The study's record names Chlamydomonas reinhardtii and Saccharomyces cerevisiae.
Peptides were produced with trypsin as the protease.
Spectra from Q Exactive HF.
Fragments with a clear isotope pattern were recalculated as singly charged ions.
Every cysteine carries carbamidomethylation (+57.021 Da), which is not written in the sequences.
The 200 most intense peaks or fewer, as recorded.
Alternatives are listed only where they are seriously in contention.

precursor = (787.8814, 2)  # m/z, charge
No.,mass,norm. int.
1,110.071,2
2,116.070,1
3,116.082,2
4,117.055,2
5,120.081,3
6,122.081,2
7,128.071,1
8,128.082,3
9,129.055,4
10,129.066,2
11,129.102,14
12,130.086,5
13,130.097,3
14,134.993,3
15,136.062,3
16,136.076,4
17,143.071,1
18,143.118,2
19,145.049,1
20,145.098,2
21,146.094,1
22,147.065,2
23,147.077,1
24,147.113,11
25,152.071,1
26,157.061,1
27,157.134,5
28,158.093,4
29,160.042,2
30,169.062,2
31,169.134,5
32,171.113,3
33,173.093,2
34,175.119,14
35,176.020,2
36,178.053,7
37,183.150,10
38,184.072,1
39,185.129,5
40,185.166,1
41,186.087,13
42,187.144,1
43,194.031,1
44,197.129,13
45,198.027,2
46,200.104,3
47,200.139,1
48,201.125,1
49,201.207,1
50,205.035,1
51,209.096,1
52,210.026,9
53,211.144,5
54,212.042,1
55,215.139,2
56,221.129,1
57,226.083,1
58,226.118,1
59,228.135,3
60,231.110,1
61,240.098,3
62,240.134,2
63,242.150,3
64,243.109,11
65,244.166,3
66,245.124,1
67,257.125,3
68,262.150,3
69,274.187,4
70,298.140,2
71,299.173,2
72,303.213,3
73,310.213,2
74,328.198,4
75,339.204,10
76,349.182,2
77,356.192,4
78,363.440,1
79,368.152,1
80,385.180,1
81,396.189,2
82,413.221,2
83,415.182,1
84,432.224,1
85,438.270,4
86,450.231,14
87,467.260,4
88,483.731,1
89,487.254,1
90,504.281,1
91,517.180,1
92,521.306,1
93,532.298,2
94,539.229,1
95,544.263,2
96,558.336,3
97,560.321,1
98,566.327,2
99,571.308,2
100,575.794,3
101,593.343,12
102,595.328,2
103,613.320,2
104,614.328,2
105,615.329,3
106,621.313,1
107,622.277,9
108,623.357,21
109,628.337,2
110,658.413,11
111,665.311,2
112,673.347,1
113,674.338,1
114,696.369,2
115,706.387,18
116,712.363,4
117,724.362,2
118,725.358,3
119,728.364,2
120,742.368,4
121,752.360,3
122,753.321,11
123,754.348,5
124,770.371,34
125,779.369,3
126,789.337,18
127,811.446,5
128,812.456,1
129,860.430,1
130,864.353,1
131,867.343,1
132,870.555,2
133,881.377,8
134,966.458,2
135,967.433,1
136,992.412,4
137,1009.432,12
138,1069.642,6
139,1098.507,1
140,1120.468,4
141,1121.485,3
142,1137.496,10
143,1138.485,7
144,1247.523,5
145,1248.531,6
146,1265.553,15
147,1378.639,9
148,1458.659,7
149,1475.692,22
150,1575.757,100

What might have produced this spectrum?
VPIQQQQMGDTSSR
ID confidence: near certain, 99%
Runners-up: none found

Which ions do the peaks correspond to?
158.093,y1-NH3
169.134,a2
175.119,y1
197.129,b2
245.124,y2-NH3
262.150,y2
310.213,b3
339.204,internal PIQ
349.182,y3
385.180,internal QQQ
432.224,y4-H2O
438.270,b4
450.231,y4
467.260,internal PIQQ
566.327,b5
622.277,y6
753.321,y7
779.369,precursor-NH3++
864.353,y8-NH3
881.377,y8
992.412,y9-NH3
1009.432,y9
1120.468,y10-NH3
1137.496,y10
1248.531,y11-NH3
1265.553,y11
1378.639,y12
1458.659,y13-NH3
1475.692,y13

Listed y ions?
y1, y2, y3, y4, y6, y7, y8, y9, y10, y11, y12 and y13.

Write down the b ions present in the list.
b2, b3, b4 and b5.